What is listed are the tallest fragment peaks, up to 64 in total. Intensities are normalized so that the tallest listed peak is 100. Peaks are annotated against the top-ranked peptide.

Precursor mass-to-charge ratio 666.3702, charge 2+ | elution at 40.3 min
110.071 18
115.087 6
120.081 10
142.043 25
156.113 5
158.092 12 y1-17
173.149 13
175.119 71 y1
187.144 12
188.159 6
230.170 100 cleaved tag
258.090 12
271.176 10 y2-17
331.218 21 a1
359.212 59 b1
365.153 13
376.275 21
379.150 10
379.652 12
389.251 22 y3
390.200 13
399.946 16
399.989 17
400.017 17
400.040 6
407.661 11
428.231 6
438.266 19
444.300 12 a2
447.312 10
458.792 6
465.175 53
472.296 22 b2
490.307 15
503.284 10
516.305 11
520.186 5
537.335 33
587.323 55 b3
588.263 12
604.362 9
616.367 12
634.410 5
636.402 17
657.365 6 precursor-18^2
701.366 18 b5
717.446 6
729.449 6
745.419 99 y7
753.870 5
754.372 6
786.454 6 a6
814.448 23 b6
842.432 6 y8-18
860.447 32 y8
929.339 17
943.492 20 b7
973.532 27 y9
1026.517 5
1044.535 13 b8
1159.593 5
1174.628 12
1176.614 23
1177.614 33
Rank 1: (+229.16)-EIDGGLETIR
Reliability: 0.99
Mods: a TMT 6/10/11-plex tag on the N-terminus
Elemental formula: C54[13C]4H99N14[15N]O20
Cleavages seen: 8 of 9
Protein match: Electron transfer flavoprotein subunit beta (Etfb, Q68FU3)
Position in protein: 165-174
Observed mass: 1330.726 Da
Residues whose order the peaks leave open: none

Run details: Sample origin: Rattus norvegicus. Enzyme used for proteolysis: trypsin. Mass spectrometer Q Exactive, fragmentation HCD.